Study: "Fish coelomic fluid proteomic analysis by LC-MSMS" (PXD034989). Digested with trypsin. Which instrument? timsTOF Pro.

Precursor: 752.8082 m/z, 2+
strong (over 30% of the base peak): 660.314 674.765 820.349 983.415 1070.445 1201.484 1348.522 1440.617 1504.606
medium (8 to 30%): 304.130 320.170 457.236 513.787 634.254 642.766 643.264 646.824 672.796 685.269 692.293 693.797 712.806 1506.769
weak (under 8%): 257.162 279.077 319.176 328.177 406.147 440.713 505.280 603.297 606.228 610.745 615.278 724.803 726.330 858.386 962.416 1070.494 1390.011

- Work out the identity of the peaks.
  319.176 [y3 +SGR] | 603.297 [y5 +FH] | 660.314 [y6 +G] | 820.349 [y7 +C(+57.02)] | 983.415 [y8 +Y] | 1070.445 [y9 +S] | 1201.484 [y10 +M] | 1348.522 [y11 +M(+15.99)] | 674.765 [y11^2] | 304.130 [b3 +GVM(+15.99)] | 685.269 [b6 +MSY] | 642.766 [y11-64^2] | 1504.606 [prec] | 643.264 [y11-64^2 iso1]

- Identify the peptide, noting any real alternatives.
  GVM(+15.99)MSYC(+57.02)GFHSGR
Estimated confidence: high

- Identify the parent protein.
  Complement component 6, duplicate 1 (A0A8C7V9J2, Oncorhynchus mykiss), residues 902 to 914; number of other genes with the same peptide: 10.

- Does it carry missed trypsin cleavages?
  Zero missed sites.

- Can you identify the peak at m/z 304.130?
  That peak, m/z 304.130, is b3: the first 3 residues (GVM), charge 1+.

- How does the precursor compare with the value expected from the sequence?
  Against the calculated m/z of 752.8101, the error is -2.6 ppm.